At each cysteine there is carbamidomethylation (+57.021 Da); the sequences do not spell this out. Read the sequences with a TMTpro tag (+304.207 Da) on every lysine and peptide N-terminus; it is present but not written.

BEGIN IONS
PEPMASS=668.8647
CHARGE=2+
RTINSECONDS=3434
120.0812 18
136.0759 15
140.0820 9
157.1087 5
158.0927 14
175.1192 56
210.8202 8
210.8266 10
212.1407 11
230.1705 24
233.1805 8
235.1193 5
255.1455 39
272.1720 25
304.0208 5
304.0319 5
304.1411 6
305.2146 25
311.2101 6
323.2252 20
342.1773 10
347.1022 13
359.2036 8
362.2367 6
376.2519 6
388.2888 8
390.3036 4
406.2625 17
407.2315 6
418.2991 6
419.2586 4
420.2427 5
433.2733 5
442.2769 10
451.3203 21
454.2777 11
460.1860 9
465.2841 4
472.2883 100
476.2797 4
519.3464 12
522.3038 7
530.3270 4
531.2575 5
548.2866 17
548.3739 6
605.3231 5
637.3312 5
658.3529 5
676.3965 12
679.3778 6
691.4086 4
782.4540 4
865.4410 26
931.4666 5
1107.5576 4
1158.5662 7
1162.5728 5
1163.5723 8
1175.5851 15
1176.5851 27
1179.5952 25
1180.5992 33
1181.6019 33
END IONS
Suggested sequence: TLCADLSPR
ID confidence: very high
PTMs: only the fixed ones | Elemental formula: C50[13C]7H98N14[15N]2O18S | Calculated mass: 1335.7141 Da | Matched intensity: 45% | Bond coverage: 7 of 8 | Protein's organism: Rattus norvegicus | Order not shown by the fragments: A4-D5
Fragment annotation:
175.1192 y1
272.1720 y2
359.2036 y3
472.2883 y4
658.3529 y6
931.4666 y8
406.2625 b1
519.3464 b2
679.3778 b3
865.4410 b5
157.1087 y1-H2O
158.0927 y1-NH3
255.1455 y2-NH3
342.1773 y3-NH3
454.2777 y4-H2O
347.1022 int CAD
460.1860 int LCAD
305.2146 whole tag

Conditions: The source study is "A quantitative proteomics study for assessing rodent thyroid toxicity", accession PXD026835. The sample analysed here came from Rattus norvegicus. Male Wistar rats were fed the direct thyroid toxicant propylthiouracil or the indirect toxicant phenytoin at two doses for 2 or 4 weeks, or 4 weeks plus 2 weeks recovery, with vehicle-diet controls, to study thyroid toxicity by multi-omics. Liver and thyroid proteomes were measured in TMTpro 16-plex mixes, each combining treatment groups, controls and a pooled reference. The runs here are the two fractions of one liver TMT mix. The protease used was trypsin. Peptides were fragmented with HCD and the spectra were recorded on Q Exactive HF.